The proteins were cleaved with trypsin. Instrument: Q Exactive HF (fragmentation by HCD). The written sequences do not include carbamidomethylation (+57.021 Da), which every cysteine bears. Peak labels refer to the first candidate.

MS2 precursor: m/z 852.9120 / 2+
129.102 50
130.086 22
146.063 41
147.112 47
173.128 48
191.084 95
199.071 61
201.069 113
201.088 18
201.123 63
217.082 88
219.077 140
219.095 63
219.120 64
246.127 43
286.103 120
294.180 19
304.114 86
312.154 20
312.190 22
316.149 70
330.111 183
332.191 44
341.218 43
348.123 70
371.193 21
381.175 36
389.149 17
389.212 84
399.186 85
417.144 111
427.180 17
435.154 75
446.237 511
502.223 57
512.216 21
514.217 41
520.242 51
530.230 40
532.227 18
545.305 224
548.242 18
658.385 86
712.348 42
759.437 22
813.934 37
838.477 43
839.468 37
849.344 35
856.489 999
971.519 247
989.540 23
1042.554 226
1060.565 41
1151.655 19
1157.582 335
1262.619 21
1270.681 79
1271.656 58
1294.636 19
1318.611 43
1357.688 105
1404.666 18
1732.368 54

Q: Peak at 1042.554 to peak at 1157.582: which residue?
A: Measured gap 115.028 versus residue mass 115.027: a match to aspartate (D).

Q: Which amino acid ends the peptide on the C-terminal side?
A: Lysine [K].

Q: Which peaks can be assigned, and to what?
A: 129.102 y1-H2O; 130.086 y1-NH3; 147.112 y1; 173.128 int(SL-CO); 191.084 a2; 199.071 int(SE-H2O); 201.069 b2-H2O; 201.123 int(SL); 217.082 int(SE); 219.077 b2; 286.103 int(SES-H2O); 294.180 int(PTL-H2O); 304.114 int(SES); 312.190 int(PTL); 316.149 int(SLD); 330.111 b3-H2O; 332.191 y3; 348.123 b3; 389.212 y4; 417.144 b4-H2O; 435.154 b4; 446.237 y5; 520.242 a5; 530.230 b5-H2O; 545.305 y6; 548.242 b5; 658.385 y7; 759.437 y8; 838.477 y9-H2O; 839.468 y9-NH3; 849.344 b8; 856.489 y9; 971.519 y10; 1042.554 y11; 1157.582 y12; 1270.681 y13; 1357.688 y14

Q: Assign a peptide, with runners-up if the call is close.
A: MSESLDADPTLVGGGQK (almost certain)

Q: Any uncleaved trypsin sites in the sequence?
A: None.

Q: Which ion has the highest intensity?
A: m/z 856.489: y9, the last 9 residues (PTLVGGGQK), charge 1+.

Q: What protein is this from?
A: Ras-related protein Rab-3 (Rab3, P25228), residues 186 to 202.

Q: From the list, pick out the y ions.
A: y1, y3, y4, y5, y6, y7, y8, y9, y10, y11, y12, y13 and y14.